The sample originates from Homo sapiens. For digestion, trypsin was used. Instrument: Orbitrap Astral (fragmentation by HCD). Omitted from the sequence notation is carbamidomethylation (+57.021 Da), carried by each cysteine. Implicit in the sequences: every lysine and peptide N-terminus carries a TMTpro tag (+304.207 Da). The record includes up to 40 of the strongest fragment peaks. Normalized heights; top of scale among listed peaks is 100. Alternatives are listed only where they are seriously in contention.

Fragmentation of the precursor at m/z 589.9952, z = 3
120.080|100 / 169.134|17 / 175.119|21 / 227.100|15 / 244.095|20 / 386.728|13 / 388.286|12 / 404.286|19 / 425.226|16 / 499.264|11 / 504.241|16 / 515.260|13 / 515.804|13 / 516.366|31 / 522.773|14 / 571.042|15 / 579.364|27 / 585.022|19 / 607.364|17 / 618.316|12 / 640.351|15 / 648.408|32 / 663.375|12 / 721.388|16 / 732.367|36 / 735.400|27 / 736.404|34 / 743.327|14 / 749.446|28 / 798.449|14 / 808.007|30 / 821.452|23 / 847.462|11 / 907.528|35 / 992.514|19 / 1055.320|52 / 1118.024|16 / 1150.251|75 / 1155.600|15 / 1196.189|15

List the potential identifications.
VLMQLFNEINSR - very high

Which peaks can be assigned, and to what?
- 175.12: y1
- 618.32: y5
- 732.37: y6
- 992.51: y8
- 404.29: b1
- 648.41: b3
- 120.08: imm. F

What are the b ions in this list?
b1 and b3.

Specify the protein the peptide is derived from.
Plasma membrane calcium-transporting ATPase 4 (ATP2B4, P23634), residues 968 to 979.

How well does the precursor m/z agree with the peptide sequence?
The theoretical m/z is 589.9964, which gives an error of -2.0 ppm.

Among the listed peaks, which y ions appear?
y1, y5, y6 and y8.